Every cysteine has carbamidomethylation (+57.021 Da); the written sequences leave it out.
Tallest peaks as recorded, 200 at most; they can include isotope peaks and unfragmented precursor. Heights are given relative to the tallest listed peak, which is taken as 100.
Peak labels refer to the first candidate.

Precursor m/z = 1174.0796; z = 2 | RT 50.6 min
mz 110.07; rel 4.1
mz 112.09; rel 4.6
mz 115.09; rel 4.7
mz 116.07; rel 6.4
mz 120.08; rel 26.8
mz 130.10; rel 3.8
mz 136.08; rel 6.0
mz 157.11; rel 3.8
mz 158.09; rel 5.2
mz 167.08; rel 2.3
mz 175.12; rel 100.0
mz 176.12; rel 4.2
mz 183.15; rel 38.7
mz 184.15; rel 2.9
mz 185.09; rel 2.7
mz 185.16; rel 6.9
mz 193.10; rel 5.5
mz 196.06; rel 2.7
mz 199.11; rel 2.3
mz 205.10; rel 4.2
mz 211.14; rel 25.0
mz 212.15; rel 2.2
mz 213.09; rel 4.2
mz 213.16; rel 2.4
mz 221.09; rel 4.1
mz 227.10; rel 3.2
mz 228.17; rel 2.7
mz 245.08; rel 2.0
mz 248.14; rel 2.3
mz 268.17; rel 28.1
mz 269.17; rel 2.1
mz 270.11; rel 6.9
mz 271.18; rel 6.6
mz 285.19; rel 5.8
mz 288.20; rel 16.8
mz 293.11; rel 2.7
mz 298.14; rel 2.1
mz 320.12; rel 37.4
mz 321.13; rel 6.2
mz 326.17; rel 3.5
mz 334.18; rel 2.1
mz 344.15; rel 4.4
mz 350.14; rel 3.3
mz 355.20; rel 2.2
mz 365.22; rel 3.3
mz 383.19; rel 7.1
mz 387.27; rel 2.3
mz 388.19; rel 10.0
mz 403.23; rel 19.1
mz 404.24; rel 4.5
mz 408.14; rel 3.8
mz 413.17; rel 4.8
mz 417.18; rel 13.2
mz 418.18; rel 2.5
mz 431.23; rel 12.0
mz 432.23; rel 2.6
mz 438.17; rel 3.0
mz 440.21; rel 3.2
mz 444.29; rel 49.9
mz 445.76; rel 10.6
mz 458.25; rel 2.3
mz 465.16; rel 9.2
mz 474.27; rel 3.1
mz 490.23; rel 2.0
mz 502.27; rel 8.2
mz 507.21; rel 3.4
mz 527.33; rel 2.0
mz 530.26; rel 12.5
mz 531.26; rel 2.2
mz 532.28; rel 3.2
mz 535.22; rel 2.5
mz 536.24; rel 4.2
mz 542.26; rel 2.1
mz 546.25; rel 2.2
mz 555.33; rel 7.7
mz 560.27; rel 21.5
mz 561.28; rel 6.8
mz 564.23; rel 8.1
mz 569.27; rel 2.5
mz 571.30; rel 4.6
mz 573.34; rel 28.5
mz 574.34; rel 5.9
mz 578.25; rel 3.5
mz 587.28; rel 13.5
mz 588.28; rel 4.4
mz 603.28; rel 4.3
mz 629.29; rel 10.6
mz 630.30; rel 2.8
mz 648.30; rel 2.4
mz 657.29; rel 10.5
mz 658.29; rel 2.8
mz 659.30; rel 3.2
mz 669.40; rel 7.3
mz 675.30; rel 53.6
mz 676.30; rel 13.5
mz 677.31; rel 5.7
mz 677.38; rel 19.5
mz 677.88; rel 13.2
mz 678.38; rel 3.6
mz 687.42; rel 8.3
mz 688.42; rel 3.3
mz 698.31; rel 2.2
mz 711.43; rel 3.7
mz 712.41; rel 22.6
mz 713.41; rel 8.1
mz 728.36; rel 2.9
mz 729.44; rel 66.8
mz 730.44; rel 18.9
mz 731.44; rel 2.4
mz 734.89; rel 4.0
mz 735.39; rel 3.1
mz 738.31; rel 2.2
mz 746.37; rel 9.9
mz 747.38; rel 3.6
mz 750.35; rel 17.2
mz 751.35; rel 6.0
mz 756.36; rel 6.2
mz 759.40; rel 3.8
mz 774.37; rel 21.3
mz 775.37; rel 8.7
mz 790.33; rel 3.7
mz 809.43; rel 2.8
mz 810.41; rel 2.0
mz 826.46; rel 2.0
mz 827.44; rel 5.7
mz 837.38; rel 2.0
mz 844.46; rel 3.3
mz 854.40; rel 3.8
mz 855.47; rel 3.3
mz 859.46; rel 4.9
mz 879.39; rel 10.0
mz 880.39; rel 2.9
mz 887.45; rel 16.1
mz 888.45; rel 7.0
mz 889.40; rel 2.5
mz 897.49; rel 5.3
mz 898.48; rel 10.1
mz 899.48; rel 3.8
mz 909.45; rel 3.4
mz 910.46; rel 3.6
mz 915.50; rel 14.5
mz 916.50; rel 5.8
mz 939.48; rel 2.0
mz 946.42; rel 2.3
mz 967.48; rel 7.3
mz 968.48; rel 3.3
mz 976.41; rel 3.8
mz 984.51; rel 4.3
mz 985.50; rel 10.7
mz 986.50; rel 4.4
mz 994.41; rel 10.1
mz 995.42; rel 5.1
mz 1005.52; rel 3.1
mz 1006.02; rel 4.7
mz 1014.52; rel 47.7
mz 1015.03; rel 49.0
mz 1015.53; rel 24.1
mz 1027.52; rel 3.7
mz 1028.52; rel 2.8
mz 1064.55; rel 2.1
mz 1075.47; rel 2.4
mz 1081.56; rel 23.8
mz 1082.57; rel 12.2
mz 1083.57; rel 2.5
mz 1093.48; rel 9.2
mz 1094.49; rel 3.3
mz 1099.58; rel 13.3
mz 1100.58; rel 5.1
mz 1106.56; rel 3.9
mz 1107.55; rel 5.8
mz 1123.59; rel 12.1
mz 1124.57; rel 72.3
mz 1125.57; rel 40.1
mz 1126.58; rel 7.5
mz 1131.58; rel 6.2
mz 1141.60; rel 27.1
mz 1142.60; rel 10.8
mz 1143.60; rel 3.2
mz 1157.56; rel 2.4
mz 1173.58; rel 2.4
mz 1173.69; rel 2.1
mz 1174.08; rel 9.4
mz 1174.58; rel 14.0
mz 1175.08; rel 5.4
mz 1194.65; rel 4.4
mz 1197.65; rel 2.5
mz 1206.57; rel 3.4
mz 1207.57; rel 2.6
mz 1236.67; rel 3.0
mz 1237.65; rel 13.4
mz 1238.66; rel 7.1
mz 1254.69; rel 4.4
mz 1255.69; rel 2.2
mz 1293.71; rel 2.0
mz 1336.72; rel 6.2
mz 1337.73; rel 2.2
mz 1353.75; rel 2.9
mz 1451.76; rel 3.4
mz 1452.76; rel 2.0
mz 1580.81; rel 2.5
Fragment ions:
imm(R-NH3) 112.09
imm(F) 120.08
imm(Y) 136.08
y(1)-H2O 157.11
y(1)-NH3 158.09
y(1) 175.12
y(1) iso1 176.12
int(PL-CO) 183.15
int(PL-CO) iso1 184.15
int(DP-CO) 185.09
int(VI-CO) 185.16
int(GY-CO) 193.10
int(PE-CO) 199.11
b(2) 205.10
int(PL) 211.14
int(PL) iso1 212.15
int(DP) 213.09
int(VI) 213.16
int(GY) 221.09
int(PE) 227.10
int(ED) 245.08
int(PLG) 268.17
int(PLG) iso1 269.17
int(GDP) 270.11
y(2)-NH3 271.18
y(2) 288.20
int(YE) 293.11
int(PEA) 298.14
b(3) 320.12
b(3) iso1 321.13
int(DPL) 326.17
int(LGY) 334.18
int(EDV) 344.15
int(GYE) 350.14
int(GDPL) 383.19
y(3) 387.27
int(YED) 408.14
int(PEAD) 413.17
b(4) 417.18
b(4) iso1 418.18
int(PLGY) 431.23
int(PLGY) iso1 432.23
y(4) 444.29
int(GYED) 465.16
a(5) 502.27
int(YEDV) 507.21
b(5) 530.26
b(5) iso1 531.26
y(5)-H2O 555.33
int(PLGYE) 560.27
int(PLGYE) iso1 561.28
b(6)-H2O 569.27
y(10)²⁺ 571.30
y(5) 573.34
y(5) iso1 574.34
b(6) 587.28
b(6) iso1 588.28
int(PLGYED) 675.30
int(PLGYED) iso1 676.30
y(12)²⁺ 677.38
y(12)²⁺ iso1 677.88
y(12)²⁺ iso2 678.38
int(PEADRE) 698.31
y(6)-H2O 711.43
y(6)-NH3 712.41
y(6)-NH3 iso1 713.41
y(6) 729.44
y(6) iso1 730.44
y(6) iso2 731.44
y(13)²⁺ 734.89
y(13)²⁺ iso1 735.39
b(7) 750.35
b(7) iso1 751.35
y(7)-H2O 826.46
y(7)-NH3 827.44
y(7) 844.46
b(8) 879.39
b(8) iso1 880.39
y(8)-H2O 897.49
y(8)-NH3 898.48
y(8)-NH3 iso1 899.48
y(16)²⁺ 909.45
y(8) 915.50
y(8) iso1 916.50
b(9)-H2O 976.41
b(9) 994.41
b(9) iso1 995.42
y(18)-H2O²⁺ 1005.52
y(18)-NH3²⁺ 1006.02
y(18)²⁺ 1014.52
y(18)²⁺ iso1 1015.03
y(18)²⁺ iso2 1015.53
y(9)-NH3 1027.52
y(9)-NH3 iso1 1028.52
b(10)-H2O 1075.47
b(10) 1093.48
b(10) iso1 1094.49
y(10)-H2O 1123.59
y(10)-NH3 1124.57
y(10)-NH3 iso1 1125.57
y(10)-NH3 iso2 1126.58
y(10) 1141.60
y(10) iso1 1142.60
y(10) iso2 1143.60
precursor²⁺ 1174.08
precursor²⁺ iso1 1174.58
precursor²⁺ iso2 1175.08
b(11) 1206.57
b(11) iso1 1207.57
y(11)-H2O 1236.67
y(11)-NH3 1237.65
y(11)-NH3 iso1 1238.66
y(11) 1254.69
y(11) iso1 1255.69
y(12)-NH3 1336.72
y(12)-NH3 iso1 1337.73
y(12) 1353.75
y(13)-NH3 1451.76
y(13)-NH3 iso1 1452.76
y(14)-NH3 1580.81
Peptide call: FGDPLGYEDVIPEADREGVIR (99%)
Modifications: none
Formula: C104H159N27O35
Mass error: -1.9 ppm
Intensity explained: 76%
Order taken from the database: F1-G2, P12-E13

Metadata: Organism of origin: Homo sapiens. Sample conditions: clinical group: histologically normal; time: adult; material: monocytes; extract: basic reversed-phase peptide fractionation; method: basic reversed-phase fractionation, LTQ Orbitrap Velos; fraction: 01. The proteins were cleaved with trypsin. Frag. method: HCD.